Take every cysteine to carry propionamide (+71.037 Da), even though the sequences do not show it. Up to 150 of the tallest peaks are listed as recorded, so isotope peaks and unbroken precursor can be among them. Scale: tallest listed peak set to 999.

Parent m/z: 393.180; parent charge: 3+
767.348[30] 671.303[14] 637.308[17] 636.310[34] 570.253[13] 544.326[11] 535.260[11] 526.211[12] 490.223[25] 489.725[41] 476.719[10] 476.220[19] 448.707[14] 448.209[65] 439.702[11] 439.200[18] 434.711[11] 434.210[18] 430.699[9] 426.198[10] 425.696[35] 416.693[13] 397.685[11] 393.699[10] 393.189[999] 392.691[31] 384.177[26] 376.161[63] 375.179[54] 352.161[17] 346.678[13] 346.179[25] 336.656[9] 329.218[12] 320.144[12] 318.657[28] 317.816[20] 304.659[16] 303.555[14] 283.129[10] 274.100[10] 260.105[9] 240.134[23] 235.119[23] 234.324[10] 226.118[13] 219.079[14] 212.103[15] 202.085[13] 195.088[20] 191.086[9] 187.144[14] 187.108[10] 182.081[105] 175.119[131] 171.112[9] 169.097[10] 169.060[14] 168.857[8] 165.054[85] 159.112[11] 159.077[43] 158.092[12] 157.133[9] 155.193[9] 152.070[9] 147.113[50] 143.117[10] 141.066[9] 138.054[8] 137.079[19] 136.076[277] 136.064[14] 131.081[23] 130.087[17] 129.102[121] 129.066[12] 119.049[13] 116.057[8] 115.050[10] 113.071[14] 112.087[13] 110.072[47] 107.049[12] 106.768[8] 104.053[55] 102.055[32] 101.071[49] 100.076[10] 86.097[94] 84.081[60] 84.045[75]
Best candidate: TGDKPHMQTY (confidence 98%)
Molecular formula: C50H76N14O17S
Bond coverage: 6 of 9
Protein: Succinate dehydrogenase [ubiquinone] iron-sulfur subunit, mitochondrial (SDHB, Q3T189)
Position in protein: 52-61
Precursor neutral mass: 1176.518 Da
Residues the ladder does not order: T1-G2, K4-H6
Labelled peaks:
136.076 → imm(Y)
182.081 → y1
84.045 → imm(Q-NH3)
448.209 → b8^2+
84.081 → imm(K-NH3)
104.053 → imm(M)
375.179 → b7-H2O^2+
101.071 → imm(Q)
110.072 → imm(H)
159.077 → b2
489.725 → b9-H2O^2+
636.310 → b6
767.348 → b7
318.657 → b6^2+
384.177 → b7^2+
490.223 → b9-H2O^2+ iso1
131.081 → a2
137.079 → imm(Y) iso1
439.200 → b8-H2O^2+
637.308 → b6 iso1
448.707 → b8^2+ iso1
439.702 → b8-H2O^2+ iso1
283.129 → y2
274.100 → b3
141.066 → b2-H2O

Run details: Taxon: Bos taurus. Sample conditions: strain: German Holstein; material: kidney cortex and medulla; medium: total mixed ration, 15% crude protein. Peptides were generated by digestion with trypsin. What were the spectra measured on? Q Exactive HF.